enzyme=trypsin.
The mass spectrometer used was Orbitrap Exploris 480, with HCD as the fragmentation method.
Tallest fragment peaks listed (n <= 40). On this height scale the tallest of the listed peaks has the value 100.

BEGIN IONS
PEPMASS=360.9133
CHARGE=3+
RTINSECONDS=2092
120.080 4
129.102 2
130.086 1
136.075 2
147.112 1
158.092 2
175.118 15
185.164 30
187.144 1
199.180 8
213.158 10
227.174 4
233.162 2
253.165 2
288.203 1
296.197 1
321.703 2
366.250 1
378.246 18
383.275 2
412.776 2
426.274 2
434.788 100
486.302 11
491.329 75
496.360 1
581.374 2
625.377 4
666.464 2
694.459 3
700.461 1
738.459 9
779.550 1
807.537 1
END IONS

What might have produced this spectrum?
VLILRPTIR
Confidence in the match: 99%
Close rivals: -

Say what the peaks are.
158.092 [y1-NH3]; 175.118 [y1]; 185.164 [a2]; 199.180 [internal LI-CO]; 213.158 [b2]; 227.174 [internal LI]; 288.203 [y2]; 321.703 [y5++]; 378.246 [y6++]; 383.275 [internal ILR]; 426.274 [y7-NH3++]; 434.788 [y7++]; 486.302 [y4]; 491.329 [y8++]; 496.360 [internal LILR]; 625.377 [y5-NH3]; 738.459 [y6-NH3]

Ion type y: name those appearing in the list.
y1, y2, y4, y5, y6, y7 and y8.

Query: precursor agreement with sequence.
Calculated m/z: 360.9132; error: +0.2 ppm.

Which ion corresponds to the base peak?
The peak at m/z 434.788 is y7++: the last 7 residues (ILRPTIR), charge 2+.

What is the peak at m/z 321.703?
Ion: y5++. m/z: 321.703. Corresponds to the last 5 residues (RPTIR), charge 2+.